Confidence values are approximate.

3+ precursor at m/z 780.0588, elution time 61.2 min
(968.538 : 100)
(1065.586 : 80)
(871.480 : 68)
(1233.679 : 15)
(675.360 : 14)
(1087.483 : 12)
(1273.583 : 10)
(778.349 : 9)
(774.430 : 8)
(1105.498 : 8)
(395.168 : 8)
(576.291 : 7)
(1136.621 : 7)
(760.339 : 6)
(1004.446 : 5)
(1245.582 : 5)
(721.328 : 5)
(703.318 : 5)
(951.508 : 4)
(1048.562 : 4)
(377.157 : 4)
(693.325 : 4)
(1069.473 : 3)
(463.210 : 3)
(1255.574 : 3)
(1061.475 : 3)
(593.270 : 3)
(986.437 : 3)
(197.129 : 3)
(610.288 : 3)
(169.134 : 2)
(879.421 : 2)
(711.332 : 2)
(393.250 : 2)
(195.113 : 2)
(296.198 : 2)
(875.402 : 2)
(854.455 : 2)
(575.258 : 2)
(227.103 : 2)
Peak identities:
int(PV-CO) 169.134
int(PP) 195.113
int(PV) 197.129
int(PE) 227.103
int(PVV) 296.198
b3-H2O 377.157
int(PPVV) 393.250
b3 395.168
y3 463.210
b5-H2O 575.258
y4 576.291
b5 593.270
int(PTQGPE) 610.288
y5 675.360
b6-H2O 703.318
b6 721.328
b7-H2O 760.339
y6 774.430
b7 778.349
y7-NH3 854.455
y7 871.480
b8 875.402
y8-NH3 951.508
y8 968.538
b9-H2O 986.437
b9 1004.446
y9-NH3 1048.562
y9 1065.586
b10-H2O 1087.483
b10 1105.498
y10 1136.621
y11 1233.679
a12 1245.582
b12-H2O 1255.574
b12 1273.583
Candidates:
1. EQHPTQGPETPAPPPVVIC[Carbamidomethyl]QR, probability 99%
PTMs: carbamidomethylation on C19
Molecular formula: C101H160N30O32S
Calculated monoisotopic mass: 2337.1536 Da
Mass error: +0.4 ppm
Explained intensity: 97%
Bonds covered: 15 of 20
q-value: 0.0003
Measured neutral mass: 2337.155 Da
Stretches of unproven order: E1-H3, P4-T5, C19-R21

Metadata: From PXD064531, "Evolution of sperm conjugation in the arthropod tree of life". Proteins were proteolysed with trypsin. Instrument of acquisition: Orbitrap Fusion Lumos.